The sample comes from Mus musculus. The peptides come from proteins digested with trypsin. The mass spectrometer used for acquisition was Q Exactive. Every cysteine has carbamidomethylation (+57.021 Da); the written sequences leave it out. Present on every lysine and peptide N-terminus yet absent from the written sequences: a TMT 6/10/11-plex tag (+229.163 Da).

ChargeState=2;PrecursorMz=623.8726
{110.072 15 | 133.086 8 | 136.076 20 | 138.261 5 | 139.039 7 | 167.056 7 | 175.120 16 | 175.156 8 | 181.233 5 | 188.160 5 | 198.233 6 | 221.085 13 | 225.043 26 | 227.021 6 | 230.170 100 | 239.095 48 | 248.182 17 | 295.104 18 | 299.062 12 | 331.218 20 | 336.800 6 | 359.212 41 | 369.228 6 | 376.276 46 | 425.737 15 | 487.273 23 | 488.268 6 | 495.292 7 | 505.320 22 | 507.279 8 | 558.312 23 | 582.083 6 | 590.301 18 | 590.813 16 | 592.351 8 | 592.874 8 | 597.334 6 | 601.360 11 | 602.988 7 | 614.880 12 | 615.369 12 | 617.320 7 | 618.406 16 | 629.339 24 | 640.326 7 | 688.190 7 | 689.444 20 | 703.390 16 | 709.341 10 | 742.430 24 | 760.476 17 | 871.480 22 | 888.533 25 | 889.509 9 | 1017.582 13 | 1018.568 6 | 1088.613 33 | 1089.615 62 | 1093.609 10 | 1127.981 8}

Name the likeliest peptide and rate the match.
EQAALEK
Posterior probability: 99%

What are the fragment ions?
230.170 tag ion
331.218 a1+
359.212 b1+
376.276 y1+
487.273 b2+
505.320 y2+
558.312 b3+
614.880 prec-H2O++
615.369 prec-NH3++
618.406 y3+
629.339 b4+
689.444 y4+
742.430 b5+
760.476 y5+
871.480 b6+
888.533 y6+